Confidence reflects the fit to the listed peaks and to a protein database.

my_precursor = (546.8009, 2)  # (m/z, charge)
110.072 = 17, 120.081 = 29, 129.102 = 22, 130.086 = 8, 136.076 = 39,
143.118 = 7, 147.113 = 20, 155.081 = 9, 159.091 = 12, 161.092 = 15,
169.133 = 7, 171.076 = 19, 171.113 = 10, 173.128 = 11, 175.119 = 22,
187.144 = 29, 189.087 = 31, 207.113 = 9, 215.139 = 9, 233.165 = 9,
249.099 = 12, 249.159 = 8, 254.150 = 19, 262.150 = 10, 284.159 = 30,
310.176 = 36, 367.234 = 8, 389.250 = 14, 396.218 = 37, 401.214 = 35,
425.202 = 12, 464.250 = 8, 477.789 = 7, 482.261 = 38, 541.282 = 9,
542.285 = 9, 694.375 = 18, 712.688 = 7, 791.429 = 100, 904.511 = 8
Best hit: TSLPGVLDYK (confidence 99%)
PTMs: none
Formula: C50H81N11O16
Matched intensity: 62%
Bonds covered: 6 of 9
Protein: ubiquitinyl hydrolase 1 (A0A0F7SFZ9)
Protein positions: 497-506
Taxon: Phaffia rhodozyma
Order taken from the database: T1-S2, G5-L7
Fragment annotation: 791.429 y7, 136.076 imm. Y, 482.261 int PGVLD, 396.218 y7++, 310.176 y2, 189.087 b2, 284.159 b3-H2O, 129.102 y1-H2O, 147.113 y1, 254.150 int PGV, 171.076 b2-H2O, 694.375 y6, 161.092 a2, 425.202 y3, 155.081 int PG, 130.086 y1-NH3, 904.511 y8, 367.234 int LPGV

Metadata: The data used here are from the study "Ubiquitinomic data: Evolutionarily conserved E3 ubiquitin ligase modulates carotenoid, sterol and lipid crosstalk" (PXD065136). Taxon: Phaffia rhodozyma. Sample conditions: strain: CBS 6938; material: cells; time: 12 h culture; extract: K-ε-GG ubiquitin remnant peptide enrichment. Digest: trypsin. The instrument in this experiment was Q Exactive HF-X; ions were fragmented by HCD.